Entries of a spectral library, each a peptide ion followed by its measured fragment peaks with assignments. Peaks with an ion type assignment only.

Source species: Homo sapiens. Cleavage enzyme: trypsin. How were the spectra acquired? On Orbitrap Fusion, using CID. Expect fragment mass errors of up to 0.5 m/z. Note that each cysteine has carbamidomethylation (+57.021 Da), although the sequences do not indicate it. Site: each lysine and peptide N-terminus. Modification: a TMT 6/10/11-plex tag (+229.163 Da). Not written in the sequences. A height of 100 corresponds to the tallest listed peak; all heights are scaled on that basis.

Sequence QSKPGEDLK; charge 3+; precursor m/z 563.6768
330.52   5 [a1]
376.53   15 [y1]
402.07   29 [b3++]
444.50   4 [y6++]
445.65   8 [b2]
478.96   5 [b5++]
489.68   52 [y2]
543.72   42 [b6++]
601.20   100 [b7++]
604.48   11 [y3]
623.08   7 [y7++]
657.51   14 [b8++ or y8-H2O++]
666.71   39 [y8++]
790.76   4 [y5]
Match probability: 0.99

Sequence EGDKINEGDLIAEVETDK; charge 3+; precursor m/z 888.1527
376.27   73 [y1]
377.23   21 [y1 isotope]
531.34   18 [b3]
708.94   100 [b9++]
721.31   21 [y4]
765.38   61 [b10++]
774.29   17 [y12++]
820.37   24 [y5]
821.97   71 [b11++]
857.39   60 [b12++]
871.56   31 [b4-NH3]
922.31   30 [b13++]
949.31   19 [y6]
971.61   23 [b14++]
1035.92   25 [b15++]
1143.91   33 [b17++ or y17-H2O++]
Match probability: 0.99